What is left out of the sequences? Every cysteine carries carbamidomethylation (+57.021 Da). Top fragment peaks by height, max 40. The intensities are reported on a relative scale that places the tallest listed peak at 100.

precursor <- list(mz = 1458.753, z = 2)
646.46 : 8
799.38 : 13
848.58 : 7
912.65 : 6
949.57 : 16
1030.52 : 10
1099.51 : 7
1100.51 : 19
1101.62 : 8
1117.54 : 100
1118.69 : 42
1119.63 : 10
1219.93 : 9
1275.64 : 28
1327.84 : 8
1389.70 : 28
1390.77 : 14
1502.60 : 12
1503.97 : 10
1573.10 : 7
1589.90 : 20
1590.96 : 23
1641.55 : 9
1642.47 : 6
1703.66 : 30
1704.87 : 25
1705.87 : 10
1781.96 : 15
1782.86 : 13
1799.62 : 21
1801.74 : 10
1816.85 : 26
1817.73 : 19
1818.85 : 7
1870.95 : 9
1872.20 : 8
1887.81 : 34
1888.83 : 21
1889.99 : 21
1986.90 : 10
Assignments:
m/z 646.46: y5
m/z 799.38: b10
m/z 848.58: y7
m/z 912.65: b11-18
m/z 949.57: y8
m/z 1099.51: y10-18
m/z 1100.51: b13
m/z 1101.62: b13+i
m/z 1117.54: y10
m/z 1118.69: y10+i
m/z 1275.64: y12
m/z 1327.84: b15
m/z 1389.70: y13
m/z 1390.77: y13+i
m/z 1502.60: y14
m/z 1589.90: y15
m/z 1590.96: y15+i
m/z 1641.55: b18
m/z 1642.47: b18+i
m/z 1703.66: y16
m/z 1781.96: b20-18
m/z 1799.62: b20
m/z 1816.85: y17
m/z 1817.73: y17+i
m/z 1870.95: y18-17
m/z 1887.81: y18
m/z 1888.83: y18+i
m/z 1986.90: y19
First choice: AGLDAGSGAVMVALNSLNGTPATSDSWLLK (prob. 0.90)
Modifications: none; Backbone bonds with an ion: 13 of 29; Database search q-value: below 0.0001; From protein: Periplasmic beta-glucosidase (bglX, P33363); Position in protein: 242-271; Taxon: Escherichia coli; Measured neutral mass: 2915.491 Da; Residues the ladder does not order: A1-V10, G19-T20, P21-A22, S24-D25, S26-K30

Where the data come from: The sample originates from Escherichia coli. Sample details: material: cells. Digest: trypsin. Instrument: LTQ Orbitrap Elite, CID. Fragment masses are of low resolution, good to about 0.5 m/z.